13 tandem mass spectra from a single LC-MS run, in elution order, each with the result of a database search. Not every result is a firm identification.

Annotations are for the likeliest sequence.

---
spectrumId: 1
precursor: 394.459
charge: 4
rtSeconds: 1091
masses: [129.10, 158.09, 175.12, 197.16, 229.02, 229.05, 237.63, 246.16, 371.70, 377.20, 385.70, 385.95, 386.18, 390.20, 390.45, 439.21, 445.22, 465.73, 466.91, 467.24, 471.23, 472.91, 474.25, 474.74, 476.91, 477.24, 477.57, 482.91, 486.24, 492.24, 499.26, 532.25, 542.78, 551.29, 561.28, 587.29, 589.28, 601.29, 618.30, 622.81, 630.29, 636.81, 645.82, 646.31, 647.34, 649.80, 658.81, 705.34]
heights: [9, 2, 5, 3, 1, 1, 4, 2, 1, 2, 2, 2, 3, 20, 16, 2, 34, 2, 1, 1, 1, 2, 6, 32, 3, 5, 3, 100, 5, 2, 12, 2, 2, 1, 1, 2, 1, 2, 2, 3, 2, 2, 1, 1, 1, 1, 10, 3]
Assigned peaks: 158.09 y1-17, 175.12 y1, 237.63 y4^2, 246.16 y2, 377.20 y3, 386.18 internal GGRD, 390.20 p-17^4, 390.45 p-17^4+i, 445.22 y13^3, 465.73 y9-18^2, 474.25 y4, 474.74 y9^2, 482.91 y14^3, 499.26 b10-17^2, 532.25 y10^2, 542.78 b11-17^2, 551.29 b11^2, 561.28 y5, 601.29 y11-18^2, 618.30 y6, 630.29 y12-17^2, 658.81 y13-17^2, 705.34 y7
Call: KLGGRDSRSGSPMAR, 0.99
Modifications: none; Bond coverage: 11 of 14; Observed mass: 1573.807 Da; Specificity: one end was not made by the enzyme

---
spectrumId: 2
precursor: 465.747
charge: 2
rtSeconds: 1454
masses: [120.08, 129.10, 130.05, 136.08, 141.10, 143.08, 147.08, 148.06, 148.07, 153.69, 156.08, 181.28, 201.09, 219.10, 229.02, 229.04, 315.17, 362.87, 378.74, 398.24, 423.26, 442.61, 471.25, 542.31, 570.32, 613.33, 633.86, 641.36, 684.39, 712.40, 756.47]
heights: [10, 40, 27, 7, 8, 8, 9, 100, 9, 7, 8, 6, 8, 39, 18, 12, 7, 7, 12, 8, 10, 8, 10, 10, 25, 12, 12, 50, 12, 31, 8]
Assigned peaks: 130.05 y1-18, 143.08 internal AA, 148.06 y1, 201.09 y2-18, 219.10 y2, 315.17 b2, 471.25 b4, 570.32 b5, 641.36 b6, 712.40 b7
Call: KE[Carbamidomethyl]GVVAAAE, 0.65; or [Carbamidomethyl]-KEGVVAAAE, 0.05
The fragments leave the site open.
Observed mass: 929.479 Da

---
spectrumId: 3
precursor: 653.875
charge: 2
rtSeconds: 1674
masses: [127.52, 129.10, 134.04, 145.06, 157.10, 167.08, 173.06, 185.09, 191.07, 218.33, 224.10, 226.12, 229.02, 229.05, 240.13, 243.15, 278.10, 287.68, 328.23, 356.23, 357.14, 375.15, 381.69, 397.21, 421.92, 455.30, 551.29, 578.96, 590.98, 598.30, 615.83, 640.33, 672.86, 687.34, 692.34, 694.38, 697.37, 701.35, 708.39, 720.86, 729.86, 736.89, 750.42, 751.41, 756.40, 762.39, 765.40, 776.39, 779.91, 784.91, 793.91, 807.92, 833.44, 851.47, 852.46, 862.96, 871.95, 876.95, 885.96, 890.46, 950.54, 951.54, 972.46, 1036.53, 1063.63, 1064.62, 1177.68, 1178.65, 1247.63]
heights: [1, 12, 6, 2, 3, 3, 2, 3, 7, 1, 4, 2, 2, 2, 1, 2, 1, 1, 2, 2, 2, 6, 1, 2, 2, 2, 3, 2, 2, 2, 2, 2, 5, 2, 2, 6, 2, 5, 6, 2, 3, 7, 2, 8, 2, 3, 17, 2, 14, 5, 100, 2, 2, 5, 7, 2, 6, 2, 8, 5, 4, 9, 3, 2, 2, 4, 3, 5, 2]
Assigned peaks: 185.09 y2-18, 226.12 b2-17, 243.15 b2, 328.23 a3, 356.23 b3, 397.21 y4, 455.30 b4, 751.41 y7, 852.46 y8, 951.54 y9, 1064.62 y10, 1178.65 y11
Call: KNIVTPRTPPPS, 0.90
Modifications: none; Bond coverage: 6 of 11; Observed mass: 1305.735 Da; Specificity: one end was not made by the enzyme

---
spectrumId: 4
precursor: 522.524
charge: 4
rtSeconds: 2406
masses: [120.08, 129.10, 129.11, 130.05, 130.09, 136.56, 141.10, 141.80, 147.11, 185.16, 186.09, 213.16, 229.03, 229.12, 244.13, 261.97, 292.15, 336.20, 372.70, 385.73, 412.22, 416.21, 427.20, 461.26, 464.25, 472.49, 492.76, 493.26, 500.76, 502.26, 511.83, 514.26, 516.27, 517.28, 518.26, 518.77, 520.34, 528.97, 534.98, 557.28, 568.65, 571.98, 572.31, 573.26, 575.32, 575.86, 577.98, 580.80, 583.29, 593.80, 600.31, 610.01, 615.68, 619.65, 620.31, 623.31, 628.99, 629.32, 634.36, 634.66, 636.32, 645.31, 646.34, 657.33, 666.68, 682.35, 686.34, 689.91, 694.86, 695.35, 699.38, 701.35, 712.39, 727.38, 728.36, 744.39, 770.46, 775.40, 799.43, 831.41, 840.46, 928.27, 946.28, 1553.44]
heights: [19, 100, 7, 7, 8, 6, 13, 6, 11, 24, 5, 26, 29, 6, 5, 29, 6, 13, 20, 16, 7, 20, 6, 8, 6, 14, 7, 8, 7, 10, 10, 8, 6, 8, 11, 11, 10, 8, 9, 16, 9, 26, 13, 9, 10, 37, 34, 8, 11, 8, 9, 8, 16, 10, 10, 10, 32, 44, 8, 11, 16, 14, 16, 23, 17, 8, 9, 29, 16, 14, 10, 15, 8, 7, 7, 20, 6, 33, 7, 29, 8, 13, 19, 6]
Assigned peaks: 129.11 immonium R, 292.15 b4-17^2, 464.25 b7^2, 516.27 y10^2, 518.26 p-17^4, 557.28 b9^2, 575.32 y5, 580.80 y11^2, 583.29 b4-17, 600.31 b4, 628.99 b16^3, 629.32 y6-17, 636.32 y12-18^2, 645.31 y12^2, 646.34 y6, 666.68 b17^3, 682.35 b5-17, 686.34 y13-17^2, 694.86 y13^2, 699.38 b5, 744.39 y14^2, 775.40 y7
Call: KRE[Carbamidomethyl]EVVEEGAKEARSELA, 0.30; or KREE[Carbamidomethyl]VVEEGAKEARSELA, 0.30; or [Carbamidomethyl]-KREEVVEEGAKEARSELA, 0.10
The fragments leave the site open.
Observed mass: 2086.067 Da

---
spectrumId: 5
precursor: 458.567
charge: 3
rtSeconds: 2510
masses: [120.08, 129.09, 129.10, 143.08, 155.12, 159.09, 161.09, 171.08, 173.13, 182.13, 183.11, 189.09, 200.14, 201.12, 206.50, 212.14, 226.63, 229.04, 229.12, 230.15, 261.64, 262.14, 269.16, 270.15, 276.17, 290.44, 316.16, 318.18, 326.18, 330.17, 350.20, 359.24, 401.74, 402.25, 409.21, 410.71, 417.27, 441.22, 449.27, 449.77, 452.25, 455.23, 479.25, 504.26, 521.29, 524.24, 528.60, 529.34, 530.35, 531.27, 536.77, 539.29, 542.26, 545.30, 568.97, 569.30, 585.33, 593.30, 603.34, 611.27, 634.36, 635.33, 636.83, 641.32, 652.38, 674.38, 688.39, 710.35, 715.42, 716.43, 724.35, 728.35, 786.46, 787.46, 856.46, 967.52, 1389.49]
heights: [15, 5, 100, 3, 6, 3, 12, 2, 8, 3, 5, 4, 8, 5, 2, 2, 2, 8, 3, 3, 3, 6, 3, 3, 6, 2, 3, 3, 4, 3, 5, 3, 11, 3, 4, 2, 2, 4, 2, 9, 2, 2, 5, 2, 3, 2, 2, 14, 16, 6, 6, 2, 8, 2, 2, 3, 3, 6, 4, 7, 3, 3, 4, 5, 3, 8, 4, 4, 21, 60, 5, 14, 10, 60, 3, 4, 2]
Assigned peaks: 161.09 a2, 171.08 b2-18, 189.09 b2, 269.16 y2, 326.18 y3, 455.23 y4, 479.25 y9^2, 524.24 y5-18, 536.77 y10^2, 542.26 y5, 593.30 y11^2, 636.83 y12^2, 641.32 y6, 710.35 y7-18, 728.35 y7, 856.46 y8
Call: TSLDTKSVSEGHL, 0.90
Modifications: none; Bond coverage: 11 of 12; Observed mass: 1372.679 Da; Specificity: one end was not made by the enzyme

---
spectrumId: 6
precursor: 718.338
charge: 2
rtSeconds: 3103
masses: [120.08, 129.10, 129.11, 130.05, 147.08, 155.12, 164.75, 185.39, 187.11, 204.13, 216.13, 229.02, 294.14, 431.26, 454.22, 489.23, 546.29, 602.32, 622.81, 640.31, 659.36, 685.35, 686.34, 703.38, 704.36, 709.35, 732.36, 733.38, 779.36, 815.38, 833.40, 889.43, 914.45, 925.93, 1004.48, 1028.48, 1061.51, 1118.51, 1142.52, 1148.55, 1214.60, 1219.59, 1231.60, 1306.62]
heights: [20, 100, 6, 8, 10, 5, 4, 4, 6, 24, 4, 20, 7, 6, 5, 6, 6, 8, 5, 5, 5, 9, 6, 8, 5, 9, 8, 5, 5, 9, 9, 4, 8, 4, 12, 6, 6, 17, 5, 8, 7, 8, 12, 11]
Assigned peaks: 120.08 immonium F, 130.05 y1-17, 147.08 y1, 294.14 y2, 686.34 b5, 815.38 b6, 914.45 b7, 1028.48 b8, 1142.52 b9
Call: KE[Carbamidomethyl]LEEEVNNFQ, 0.25; or KELEE[Carbamidomethyl]EVNNFQ, 0.20; or KELE[Carbamidomethyl]EEVNNFQ, 0.20
The fragments leave the site open.
Observed mass: 1434.661 Da

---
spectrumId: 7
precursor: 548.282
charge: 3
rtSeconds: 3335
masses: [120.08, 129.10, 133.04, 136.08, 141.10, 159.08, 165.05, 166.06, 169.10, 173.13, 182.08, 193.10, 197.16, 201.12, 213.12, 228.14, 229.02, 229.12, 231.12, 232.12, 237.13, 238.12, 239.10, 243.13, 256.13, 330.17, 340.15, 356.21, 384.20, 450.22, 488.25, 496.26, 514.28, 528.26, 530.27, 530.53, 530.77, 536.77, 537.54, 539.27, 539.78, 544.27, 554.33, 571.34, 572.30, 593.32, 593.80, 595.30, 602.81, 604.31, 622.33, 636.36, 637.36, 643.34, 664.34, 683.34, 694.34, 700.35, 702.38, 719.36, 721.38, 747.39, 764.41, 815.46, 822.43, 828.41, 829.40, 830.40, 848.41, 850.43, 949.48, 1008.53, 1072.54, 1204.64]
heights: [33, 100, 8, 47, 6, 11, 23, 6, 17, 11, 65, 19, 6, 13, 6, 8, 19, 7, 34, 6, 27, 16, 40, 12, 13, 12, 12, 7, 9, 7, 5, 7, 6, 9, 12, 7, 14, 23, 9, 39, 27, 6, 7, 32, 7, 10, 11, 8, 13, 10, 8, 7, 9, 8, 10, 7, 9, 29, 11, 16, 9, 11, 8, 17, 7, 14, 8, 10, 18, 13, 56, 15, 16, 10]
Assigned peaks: 129.10 b2^2, 136.08 immonium Y, 182.08 y1, 238.12 internal PAS-18, 239.10 y2, 256.13 internal PAS, 340.15 y3, 593.80 b11-18^2, 602.81 b11^2, 604.31 b5-18, 643.34 b12-18^2, 694.34 y7, 721.38 b6, 822.43 a7, 850.43 b7
Call: KKYSDVEVPASVTGY, 0.99
Modifications: none; Bond coverage: 8 of 14; Observed mass: 1641.824 Da; Specificity: one end was not made by the enzyme

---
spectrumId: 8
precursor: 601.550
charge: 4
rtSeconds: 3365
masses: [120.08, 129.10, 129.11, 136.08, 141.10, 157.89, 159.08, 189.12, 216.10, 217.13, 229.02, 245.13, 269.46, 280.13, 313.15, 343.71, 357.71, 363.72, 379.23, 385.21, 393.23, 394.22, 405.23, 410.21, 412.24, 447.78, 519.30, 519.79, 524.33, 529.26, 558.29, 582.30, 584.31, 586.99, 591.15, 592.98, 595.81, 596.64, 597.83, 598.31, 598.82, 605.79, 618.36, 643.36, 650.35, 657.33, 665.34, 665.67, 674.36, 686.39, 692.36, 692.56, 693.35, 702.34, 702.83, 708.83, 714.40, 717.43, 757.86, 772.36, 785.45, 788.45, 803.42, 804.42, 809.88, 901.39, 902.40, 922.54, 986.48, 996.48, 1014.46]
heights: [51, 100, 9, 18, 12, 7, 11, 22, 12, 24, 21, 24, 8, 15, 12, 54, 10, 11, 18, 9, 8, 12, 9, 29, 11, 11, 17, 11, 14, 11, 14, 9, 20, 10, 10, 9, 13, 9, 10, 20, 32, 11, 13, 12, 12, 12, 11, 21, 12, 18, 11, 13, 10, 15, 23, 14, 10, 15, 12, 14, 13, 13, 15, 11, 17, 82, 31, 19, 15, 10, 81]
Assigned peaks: 120.08 immonium F, 313.15 y2, 357.71 b6^2, 393.23 b7^2, 410.21 y3, 529.26 y4-18, 558.29 b10^2, 598.31 b5-17, 665.34 b18^3, 665.67 b18^3+i, 702.34 y12^2, 702.83 y12^2+i, 708.83 b13^2, 757.86 y13-17^2, 785.45 b7, 803.42 y6, 809.88 y14^2
Call: KRLGC[Carbamidomethyl]VASQN[Deamidated]GEDAIKQHPFF, 0.90
Modifications: carbamidomethylation on C5 and deamidation on N10; Bond coverage: 8 of 20; Observed mass: 2402.171 Da

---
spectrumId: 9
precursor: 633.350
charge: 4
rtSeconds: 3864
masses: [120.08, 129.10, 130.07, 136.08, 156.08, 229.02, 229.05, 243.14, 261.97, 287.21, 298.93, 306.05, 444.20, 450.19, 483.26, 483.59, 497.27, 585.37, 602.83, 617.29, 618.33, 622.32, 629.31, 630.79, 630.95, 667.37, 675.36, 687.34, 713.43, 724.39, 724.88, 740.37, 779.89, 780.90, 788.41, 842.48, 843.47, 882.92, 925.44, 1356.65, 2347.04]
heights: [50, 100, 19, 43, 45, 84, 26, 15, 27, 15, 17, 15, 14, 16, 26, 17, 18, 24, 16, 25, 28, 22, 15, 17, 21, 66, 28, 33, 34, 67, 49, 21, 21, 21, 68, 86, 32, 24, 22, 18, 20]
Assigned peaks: 483.26 b12^3, 585.37 y5, 602.83 b10^2, 667.37 b11^2, 713.43 y6, 724.39 b12^2, 779.89 b13-17^2, 788.41 b13^2, 842.48 y7
Call: KEVHQERIALENQLEQLRPVT, 0.90
Modifications: none; Bond coverage: 7 of 20; Observed mass: 2529.371 Da; Specificity: one end was not made by the enzyme

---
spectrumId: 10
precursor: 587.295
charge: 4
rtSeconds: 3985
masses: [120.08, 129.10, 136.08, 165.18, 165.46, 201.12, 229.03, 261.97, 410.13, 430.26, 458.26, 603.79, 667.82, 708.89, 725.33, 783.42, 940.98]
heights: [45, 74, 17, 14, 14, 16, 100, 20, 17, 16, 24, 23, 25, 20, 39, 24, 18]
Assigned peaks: 120.08 immonium F, 129.10 y1-18, 430.26 a4, 458.26 b4, 603.79 y10^2, 667.82 y11^2, 725.33 y12^2, 783.42 b7
Call: KESLPIDIDQLSGRDFC[Carbamidomethyl]HSK via the M+1 peak, 0.90
Modifications: carbamidomethylation on C17; Bond coverage: 5 of 19; Observed mass: 2345.151 Da (M+1 peak)

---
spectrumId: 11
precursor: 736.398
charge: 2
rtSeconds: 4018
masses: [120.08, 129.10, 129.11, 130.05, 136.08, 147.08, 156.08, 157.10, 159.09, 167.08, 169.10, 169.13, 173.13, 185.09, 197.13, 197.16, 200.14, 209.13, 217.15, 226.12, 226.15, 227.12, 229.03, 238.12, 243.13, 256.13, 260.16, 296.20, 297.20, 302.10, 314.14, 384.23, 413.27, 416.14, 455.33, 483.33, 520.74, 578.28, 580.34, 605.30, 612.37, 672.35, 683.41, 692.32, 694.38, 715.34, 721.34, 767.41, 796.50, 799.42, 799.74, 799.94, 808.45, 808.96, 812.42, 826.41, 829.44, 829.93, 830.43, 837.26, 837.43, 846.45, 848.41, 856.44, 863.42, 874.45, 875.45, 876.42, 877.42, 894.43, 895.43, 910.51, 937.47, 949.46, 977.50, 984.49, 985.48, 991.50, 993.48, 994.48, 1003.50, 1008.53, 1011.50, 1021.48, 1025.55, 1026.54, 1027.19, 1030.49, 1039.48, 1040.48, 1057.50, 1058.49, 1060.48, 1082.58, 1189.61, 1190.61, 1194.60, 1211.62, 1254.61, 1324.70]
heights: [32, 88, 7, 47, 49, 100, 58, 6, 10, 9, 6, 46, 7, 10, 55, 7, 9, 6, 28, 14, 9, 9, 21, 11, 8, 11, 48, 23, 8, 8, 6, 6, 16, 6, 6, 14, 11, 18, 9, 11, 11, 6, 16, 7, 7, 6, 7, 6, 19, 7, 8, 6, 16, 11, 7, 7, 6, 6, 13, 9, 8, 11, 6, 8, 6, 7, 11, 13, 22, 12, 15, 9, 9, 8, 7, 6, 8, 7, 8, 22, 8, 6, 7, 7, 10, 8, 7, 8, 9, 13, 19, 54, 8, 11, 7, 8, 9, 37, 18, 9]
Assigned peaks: 130.05 y1-17, 147.08 y1, 243.13 y2-17, 260.16 y2, 302.10 internal DGE, 416.14 internal NDGE, 455.33 a5, 483.33 b5, 612.37 b6, 683.41 b7, 1008.53 b10-17, 1025.55 b10, 1082.58 b11, 1194.60 b12-17, 1211.62 b12, 1324.70 b13
Call: KVAAIEALNDGELQ via the M+1 peak, 0.99
Modifications: none; Bond coverage: 7 of 13; Observed mass: 1470.781 Da (M+1 peak)

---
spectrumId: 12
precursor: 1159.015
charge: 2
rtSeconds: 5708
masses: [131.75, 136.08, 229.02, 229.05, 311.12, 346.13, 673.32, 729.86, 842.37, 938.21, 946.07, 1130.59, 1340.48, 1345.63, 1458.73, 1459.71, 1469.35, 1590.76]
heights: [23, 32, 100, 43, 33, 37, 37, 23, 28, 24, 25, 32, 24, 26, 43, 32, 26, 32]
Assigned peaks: 136.08 immonium Y, 311.12 y2, 346.13 internal SEE, 673.32 b12^2, 729.86 b13^2, 1345.63 b12
Call: KMTLSNPSELDELMSEEAYE via the M+1 peak, 0.60
Observed mass: 2316.015 Da (M+1 peak)

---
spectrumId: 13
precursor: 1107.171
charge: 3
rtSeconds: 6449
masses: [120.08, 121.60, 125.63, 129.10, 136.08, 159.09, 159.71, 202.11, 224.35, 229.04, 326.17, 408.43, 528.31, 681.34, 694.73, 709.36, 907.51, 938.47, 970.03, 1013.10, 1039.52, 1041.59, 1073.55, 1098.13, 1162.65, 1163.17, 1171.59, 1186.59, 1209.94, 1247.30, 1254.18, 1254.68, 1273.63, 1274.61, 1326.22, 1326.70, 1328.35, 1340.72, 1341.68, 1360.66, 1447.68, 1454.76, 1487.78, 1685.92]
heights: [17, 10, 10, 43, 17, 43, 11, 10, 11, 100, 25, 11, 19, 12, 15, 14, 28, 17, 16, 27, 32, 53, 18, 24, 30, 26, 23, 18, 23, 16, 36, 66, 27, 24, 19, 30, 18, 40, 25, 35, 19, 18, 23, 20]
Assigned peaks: 120.08 immonium F, 136.08 immonium Y, 159.09 immonium W, 938.47 y10, 1039.52 y11, 1186.59 y12, 1273.63 y13, 1360.66 y14
Call: KEDDFLNNAMSSLYSGWSSFTTGASRFASAA via the M+1 peak, 0.55
Observed mass: 3318.491 Da (M+1 peak)

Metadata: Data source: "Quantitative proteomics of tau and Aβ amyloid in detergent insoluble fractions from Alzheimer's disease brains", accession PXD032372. Species sampled: Homo sapiens. 1% sarkosyl extraction of frontal cortex, 100,000g pellet, trypsin or Lys-N digestion, stable isotope labelled standards, label-free LC-MS/MS on Orbitrap. Experimental condition: material: frontal cortex; clinical group: Alzheimer's disease. Protein cleavage by Lys-N. Instrument = Orbitrap Eclipse; fragmentation = HCD.